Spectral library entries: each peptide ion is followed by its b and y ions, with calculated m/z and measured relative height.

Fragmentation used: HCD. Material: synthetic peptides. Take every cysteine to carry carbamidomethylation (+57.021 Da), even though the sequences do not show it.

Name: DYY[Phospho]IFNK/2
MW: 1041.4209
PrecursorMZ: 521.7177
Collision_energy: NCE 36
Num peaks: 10
147.113 529 y1
261.156 999 y2
279.098 280 b2
408.224 759 y3
464.204 40 y6++
521.308 529 y4
522.127 500 b3
635.211 50 b4
764.338 639 y5
927.401 20 y6

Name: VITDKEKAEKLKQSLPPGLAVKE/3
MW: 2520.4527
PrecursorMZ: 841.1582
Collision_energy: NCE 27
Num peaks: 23
213.160 222 b2
276.155 721 y2
375.224 166 y3
405.740 111 y8++
446.261 111 y4
628.366 166 b11++
633.874 111 y12++
686.372 111 b6
692.414 333 b12++
713.419 111 y7
756.443 222 b13++
799.959 111 b14++
810.472 999 y8
856.501 943 b15++
905.028 55 b16++
983.073 55 y18++
1010.588 111 y10
1014.547 55 b9
1038.607 111 b19++
1074.125 333 b20++
1123.660 500 b21++
1138.647 111 y11
1155.157 166 y21++

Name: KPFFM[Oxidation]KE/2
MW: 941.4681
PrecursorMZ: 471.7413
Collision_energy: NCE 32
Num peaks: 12
148.060 321 y1
226.155 245 b2
276.155 340 y2
398.215 57 b6++
407.694 509 y6++
423.191 377 y3
520.292 170 b4
570.259 509 y4
667.327 415 b5
717.328 434 y5
795.422 75 b6
814.380 999 y6

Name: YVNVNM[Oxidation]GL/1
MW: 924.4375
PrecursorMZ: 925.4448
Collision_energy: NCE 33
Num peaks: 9
263.139 390 b2
336.159 330 y3
377.182 999 b3
450.202 490 y4
476.250 180 b4
549.270 60 y5
590.293 80 b5
663.313 60 y6
737.329 70 b6

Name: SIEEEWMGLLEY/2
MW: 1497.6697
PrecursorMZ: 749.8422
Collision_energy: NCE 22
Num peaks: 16
182.081 999 y1
201.123 202 b2
311.124 340 y2
330.166 117 b3
424.208 361 y3
459.209 128 b4
588.251 351 b5
594.313 319 y5
725.354 425 y6
774.330 234 b6
905.371 276 b7
911.433 372 y7
962.392 308 b8
1075.476 733 b9
1188.561 414 b10
1317.603 319 b11